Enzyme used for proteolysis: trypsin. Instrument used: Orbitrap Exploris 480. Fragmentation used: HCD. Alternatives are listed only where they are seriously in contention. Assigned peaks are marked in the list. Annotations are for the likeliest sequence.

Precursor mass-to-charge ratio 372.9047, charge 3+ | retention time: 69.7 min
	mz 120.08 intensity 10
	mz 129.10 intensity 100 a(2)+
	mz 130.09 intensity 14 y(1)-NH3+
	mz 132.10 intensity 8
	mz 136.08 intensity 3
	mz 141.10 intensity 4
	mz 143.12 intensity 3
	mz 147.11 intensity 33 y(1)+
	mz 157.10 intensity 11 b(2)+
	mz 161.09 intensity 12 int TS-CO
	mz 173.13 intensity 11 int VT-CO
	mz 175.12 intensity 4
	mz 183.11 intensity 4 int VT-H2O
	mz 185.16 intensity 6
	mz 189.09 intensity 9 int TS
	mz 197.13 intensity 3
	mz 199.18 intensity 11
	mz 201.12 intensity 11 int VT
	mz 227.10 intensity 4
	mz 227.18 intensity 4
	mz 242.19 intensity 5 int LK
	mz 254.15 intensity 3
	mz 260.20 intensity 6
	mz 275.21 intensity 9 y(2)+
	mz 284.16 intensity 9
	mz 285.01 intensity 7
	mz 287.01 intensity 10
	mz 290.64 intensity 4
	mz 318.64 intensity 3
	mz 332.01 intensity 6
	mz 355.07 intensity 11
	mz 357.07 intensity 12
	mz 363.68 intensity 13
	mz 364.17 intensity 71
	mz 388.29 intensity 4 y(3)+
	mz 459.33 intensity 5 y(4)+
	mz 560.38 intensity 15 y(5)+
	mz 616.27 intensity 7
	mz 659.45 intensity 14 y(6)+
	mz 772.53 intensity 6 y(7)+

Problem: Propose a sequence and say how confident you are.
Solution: GVTSLVTALKK (secure)